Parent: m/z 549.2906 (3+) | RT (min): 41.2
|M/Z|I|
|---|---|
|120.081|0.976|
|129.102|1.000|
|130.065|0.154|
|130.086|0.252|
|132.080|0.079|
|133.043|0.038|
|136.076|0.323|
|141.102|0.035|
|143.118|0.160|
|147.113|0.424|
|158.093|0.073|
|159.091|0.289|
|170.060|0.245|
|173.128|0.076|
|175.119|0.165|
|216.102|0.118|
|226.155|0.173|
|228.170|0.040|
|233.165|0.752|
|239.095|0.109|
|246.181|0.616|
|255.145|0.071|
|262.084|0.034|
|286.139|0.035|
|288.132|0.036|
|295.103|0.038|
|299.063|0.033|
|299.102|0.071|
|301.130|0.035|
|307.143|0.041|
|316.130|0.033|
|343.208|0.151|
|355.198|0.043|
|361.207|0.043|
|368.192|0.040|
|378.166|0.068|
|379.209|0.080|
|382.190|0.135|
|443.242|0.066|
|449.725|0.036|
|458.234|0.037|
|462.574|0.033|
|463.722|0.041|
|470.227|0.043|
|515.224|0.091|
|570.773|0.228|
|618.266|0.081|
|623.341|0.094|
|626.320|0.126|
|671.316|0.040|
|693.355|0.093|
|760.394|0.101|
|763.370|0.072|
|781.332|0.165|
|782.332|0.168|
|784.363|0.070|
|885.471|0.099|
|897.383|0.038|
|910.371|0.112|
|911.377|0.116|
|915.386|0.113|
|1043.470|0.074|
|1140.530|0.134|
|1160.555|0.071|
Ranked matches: {"FIPKEN[Deamidated]GVHYVDVK": "90%"}
Monoisotopic mass: 1644.8512 Da
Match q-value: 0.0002
Species: Dreissena polymorpha
Precursor neutral mass: 1644.850 Da
Labelled peaks: 120.081 = F immonium, 129.102 = y1-18, 130.086 = y1-17, 136.076 = Y immonium, 147.113 = y1, 226.155 = internal-PK, 228.170 = y2-18, 233.165 = a2, 246.181 = y2, 301.130 = internal-HY, 355.198 = internal-PKE, 361.207 = y3, 378.166 = internal-YVD, 462.574 = y12(3+), 470.227 = internal-PKEN[Deamidated], 515.224 = internal-HYVD, 623.341 = y5, 693.355 = y12(2+), 760.394 = y6, 1160.555 = y10

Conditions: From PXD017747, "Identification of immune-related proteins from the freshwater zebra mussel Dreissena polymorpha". Taxonomy: Dreissena polymorpha. The enzyme used for digestion was trypsin. The mass spectrometer used for acquisition was Q Exactive HF.